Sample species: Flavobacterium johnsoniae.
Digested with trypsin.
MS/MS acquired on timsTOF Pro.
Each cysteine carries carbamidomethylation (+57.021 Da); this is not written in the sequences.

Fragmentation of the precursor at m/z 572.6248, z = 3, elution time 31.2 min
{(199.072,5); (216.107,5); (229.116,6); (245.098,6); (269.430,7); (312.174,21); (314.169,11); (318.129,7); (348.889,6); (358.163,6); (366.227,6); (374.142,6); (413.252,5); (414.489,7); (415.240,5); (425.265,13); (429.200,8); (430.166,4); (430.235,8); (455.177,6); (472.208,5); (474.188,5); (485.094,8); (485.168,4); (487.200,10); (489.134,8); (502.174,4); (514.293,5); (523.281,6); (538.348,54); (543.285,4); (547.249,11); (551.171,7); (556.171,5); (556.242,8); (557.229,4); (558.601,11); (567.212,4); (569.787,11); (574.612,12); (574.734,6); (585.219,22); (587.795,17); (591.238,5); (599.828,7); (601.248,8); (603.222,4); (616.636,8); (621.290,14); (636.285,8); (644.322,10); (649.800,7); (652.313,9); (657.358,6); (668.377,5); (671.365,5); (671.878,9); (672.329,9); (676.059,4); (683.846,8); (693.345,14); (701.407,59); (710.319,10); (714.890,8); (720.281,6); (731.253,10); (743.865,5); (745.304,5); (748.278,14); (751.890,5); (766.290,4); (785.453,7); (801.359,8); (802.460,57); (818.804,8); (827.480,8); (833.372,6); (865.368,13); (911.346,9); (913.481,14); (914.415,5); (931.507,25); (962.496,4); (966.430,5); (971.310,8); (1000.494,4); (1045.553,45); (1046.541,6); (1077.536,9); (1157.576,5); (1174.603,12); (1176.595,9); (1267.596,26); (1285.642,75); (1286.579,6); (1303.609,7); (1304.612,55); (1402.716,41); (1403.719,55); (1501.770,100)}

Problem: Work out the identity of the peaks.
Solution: y2 +HR 312.174, y3 +I 425.265, y4 +I 538.348, y5 +Y 701.407, y6 +T 802.460, y7 +E 931.507, y8 +N 1045.553, y8++ 523.281, y9 +E 1174.603, y9++ 587.795, y10 +E 1303.609, y10++ 652.313, y11 +V 1402.716, y12 +V 1501.770, b3 +DVV 314.169, b8 914.415, y7-H2O 913.481, y9-NH3 1157.576, y10-H2O 1285.642, y10-NH3 1286.579, y11-NH3++ 693.345, internal-VEE 358.163, internal-VEEN 472.208, internal-ENET 474.188, y11 isotope 1403.719

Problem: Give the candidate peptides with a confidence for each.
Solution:
1) DVVVEENETYIIHR [high, 99%]

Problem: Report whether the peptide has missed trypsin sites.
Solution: No, none.

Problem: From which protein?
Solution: DUF3857 domain-containing protein (BKM63_08825, A0A1J7BWC4), residues 85 to 98; it is shared, with other genes numbering 1.